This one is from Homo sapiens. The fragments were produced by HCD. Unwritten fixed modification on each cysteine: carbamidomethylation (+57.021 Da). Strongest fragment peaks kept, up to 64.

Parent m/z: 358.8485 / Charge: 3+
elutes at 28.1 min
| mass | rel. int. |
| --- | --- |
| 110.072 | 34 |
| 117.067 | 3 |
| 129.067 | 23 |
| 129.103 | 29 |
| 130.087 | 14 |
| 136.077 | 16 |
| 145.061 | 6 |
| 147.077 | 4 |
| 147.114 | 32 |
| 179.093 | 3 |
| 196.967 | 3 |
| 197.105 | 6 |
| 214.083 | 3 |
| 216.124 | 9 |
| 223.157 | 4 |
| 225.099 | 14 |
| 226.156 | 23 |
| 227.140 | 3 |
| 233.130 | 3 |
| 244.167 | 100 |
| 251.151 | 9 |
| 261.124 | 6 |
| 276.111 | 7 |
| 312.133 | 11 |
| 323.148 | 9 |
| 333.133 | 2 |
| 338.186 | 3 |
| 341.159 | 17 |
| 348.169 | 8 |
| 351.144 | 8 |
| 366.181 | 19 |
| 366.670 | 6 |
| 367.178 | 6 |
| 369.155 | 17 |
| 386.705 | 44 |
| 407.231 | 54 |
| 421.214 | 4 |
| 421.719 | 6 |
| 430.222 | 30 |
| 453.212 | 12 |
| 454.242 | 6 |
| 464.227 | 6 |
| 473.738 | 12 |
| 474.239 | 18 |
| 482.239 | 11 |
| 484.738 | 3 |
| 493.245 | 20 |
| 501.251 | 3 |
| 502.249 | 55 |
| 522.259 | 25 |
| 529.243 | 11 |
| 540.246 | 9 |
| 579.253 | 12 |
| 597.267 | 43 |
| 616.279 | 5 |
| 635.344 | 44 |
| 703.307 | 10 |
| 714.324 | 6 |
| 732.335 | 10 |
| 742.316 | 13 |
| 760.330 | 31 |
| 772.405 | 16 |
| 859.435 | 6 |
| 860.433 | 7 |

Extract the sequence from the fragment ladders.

For precursor m/z 358.8485 and charge 3+: neutral mass 1073.524 Da.

The y ladder begins at 19.018 (water plus a proton) and is read from the C-terminus:
y1 147.114: +128.096 = K
y2 244.167: +97.053 = P
y3 407.231: +163.064 = Y
y4 522.259: +115.028 = D
y5 635.344: +113.085 = L/I
y6 772.405: +137.061 = H
y7 859.435: +87.030 = S
Taking the last y ion from MH+ leaves 215.10 = a gap that could be N + T, or Q + S

These steps get as far as <215.10>SHLDYPK, leaving the gaps open. Read L as L or I.

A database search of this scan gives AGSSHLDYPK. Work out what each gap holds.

215.10 Da is AGS, whose residues add up to 215.091.
Total: 1073.514 Da calculated, 1073.524 Da from the precursor.

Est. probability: 99%
Peaks accounted for: {"H immonium": 110.072, "internal GS-CO": 117.067, "b2": 129.067, "y1-H2O": 129.103, "y1-NH3": 130.087, "Y immonium": 136.077, "internal GS": 145.061, "y1": 147.114, "internal SH-CO": 197.105, "internal HL-CO": 223.157, "internal SH": 225.099, "y2-H2O": 226.156, "y2-NH3": 227.140, "internal YP-CO": 233.130, "y2": 244.167, "internal HL": 251.151, "internal YP": 261.124, "internal SSH": 312.133, "internal SHL": 338.186, "internal HLD": 366.181, "internal GSSH": 369.155, "y6^2": 386.705, "y3": 407.231, "y7-H2O^2": 421.214, "y7^2": 430.222, "internal SHLD": 453.212, "y8^2": 473.738, "y9-H2O^2": 493.245, "y9^2": 502.249, "y4": 522.259, "internal HLDY": 529.243, "y5": 635.344, "y6": 772.405, "y7": 859.435}